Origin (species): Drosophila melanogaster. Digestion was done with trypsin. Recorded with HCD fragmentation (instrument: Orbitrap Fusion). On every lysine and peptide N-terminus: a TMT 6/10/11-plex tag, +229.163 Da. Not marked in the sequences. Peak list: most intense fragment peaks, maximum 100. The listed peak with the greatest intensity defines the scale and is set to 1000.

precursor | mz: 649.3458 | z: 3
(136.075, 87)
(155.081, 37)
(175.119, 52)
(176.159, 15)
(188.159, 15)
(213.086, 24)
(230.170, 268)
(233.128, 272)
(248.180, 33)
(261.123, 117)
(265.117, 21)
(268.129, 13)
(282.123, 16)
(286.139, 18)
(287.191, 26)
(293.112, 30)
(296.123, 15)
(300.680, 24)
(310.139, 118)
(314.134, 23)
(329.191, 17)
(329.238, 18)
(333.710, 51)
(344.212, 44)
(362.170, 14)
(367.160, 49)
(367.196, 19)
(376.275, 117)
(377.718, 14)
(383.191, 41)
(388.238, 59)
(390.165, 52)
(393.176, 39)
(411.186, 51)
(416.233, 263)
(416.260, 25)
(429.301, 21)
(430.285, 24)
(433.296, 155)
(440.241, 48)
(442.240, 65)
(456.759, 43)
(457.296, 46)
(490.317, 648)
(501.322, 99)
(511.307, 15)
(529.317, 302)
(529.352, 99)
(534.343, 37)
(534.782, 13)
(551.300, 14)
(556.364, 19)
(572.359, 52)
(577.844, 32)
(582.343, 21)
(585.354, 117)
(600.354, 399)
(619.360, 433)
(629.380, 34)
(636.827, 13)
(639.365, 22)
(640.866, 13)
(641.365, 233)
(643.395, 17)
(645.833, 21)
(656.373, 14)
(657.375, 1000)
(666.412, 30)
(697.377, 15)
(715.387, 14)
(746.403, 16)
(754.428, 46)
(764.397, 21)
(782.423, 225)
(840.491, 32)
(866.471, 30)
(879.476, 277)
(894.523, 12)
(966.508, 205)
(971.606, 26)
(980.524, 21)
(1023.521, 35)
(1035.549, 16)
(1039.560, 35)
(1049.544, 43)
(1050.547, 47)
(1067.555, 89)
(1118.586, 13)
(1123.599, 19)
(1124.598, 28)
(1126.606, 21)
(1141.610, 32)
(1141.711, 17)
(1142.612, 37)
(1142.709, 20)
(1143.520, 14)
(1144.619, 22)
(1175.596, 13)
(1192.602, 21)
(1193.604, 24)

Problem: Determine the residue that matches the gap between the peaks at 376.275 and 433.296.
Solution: Gap: 57.021 | Match: glycine (G) | Residue mass: 57.021

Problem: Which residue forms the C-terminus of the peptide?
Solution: Lysine, symbol K.

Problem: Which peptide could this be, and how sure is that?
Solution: GEIAGPPDTPYEGGK (confident)

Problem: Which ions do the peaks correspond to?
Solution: immonium Y at 136.075, internal-GP at 155.081, internal-PD at 213.086, cleaved tag at 230.170, internal-PY-CO at 233.128, internal-PY at 261.123, internal-YE-CO at 265.117, b1 at 287.191, internal-YE at 293.112, internal-PDT-H2O at 296.123, internal-PPD at 310.139, internal-PDT at 314.134, internal-TPY at 362.170, internal-GPPD at 367.160, y1 at 376.275, a2 at 388.238, internal-PYE at 390.165, internal-PPDT at 411.186, b2 at 416.233, y2 at 433.296, y6(2+) at 440.241, y3 at 490.317, a3 at 501.322, b3-H2O at 511.307, b3 at 529.317, a4 at 572.359, b4-H2O at 582.343, b4 at 600.354, y4 at 619.360, a5 at 629.380, b5-H2O at 639.365, b5 at 657.375, b6 at 754.428, y5 at 782.423, y6 at 879.476, b8 at 966.508, y7 at 980.524, a9 at 1039.560, b9-H2O at 1049.544, b9-H2O 13C at 1050.547, b9 at 1067.555, y9 at 1192.602, y9 13C at 1193.604

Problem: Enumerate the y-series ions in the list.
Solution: y1, y2, y3, y4, y5, y6, y7 and y9.

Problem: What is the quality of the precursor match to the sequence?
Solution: The expected m/z is 649.3472, making the error -2.2 ppm.

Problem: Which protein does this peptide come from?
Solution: Ubiquitin-conjugating enzyme E2-22 kDa (Ubc4, P52486), residues 41 to 55.

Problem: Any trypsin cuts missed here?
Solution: No missed sites.